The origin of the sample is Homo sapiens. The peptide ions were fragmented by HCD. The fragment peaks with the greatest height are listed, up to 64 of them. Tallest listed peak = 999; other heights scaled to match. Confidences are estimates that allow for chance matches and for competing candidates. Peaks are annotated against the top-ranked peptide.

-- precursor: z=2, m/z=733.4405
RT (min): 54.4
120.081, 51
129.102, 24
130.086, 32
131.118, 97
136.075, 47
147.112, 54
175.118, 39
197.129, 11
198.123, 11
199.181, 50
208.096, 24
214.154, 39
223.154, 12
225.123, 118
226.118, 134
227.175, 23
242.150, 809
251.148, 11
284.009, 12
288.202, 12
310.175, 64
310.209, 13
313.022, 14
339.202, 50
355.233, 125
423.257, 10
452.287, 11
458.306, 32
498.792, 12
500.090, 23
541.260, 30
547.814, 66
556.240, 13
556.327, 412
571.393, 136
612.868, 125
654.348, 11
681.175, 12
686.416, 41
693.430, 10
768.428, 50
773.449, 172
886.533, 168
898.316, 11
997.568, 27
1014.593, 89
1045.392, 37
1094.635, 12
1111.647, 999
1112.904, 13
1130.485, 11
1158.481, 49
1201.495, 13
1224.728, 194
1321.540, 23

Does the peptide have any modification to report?
No reportable modification.

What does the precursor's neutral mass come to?
The neutral mass is 1464.866 Da, from (m/z − 1.00728) × 2.

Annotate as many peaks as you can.
175.118: y1; 288.202: y2; 458.306: y4; 571.393: y5; 686.416: y6; 773.449: y7; 886.533: y8; 1014.593: y9; 1111.647: y10; 556.327: y10^2+; 1224.728: y11; 612.868: y11^2+; 242.150: b2; 355.233: b3; 452.287: b4; 693.430: b6; 997.568: y9-NH3; 498.792: y9-H2O^2+; 547.814: y10-NH3^2+; 225.123: b2-NH3; 214.154: a2; 198.123: internal PQ-CO; 199.181: internal LL-CO; 226.118: internal PQ; 227.175: internal LL; 339.202: internal QLP; 541.260: internal PQLSD; 654.348: internal PQLSDL

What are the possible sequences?
  LQLPQLSDLGLLR: 99%

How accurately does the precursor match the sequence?
Calculated m/z: 733.4405; error: 0.0 ppm.

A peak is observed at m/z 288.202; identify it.
It is y2 at m/z 288.202: the last 2 residues (LR), charge 1+.

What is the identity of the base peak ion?
mz=1111.647; ion=y10; description=the last 10 residues (PQLSDLGLLR), charge 1+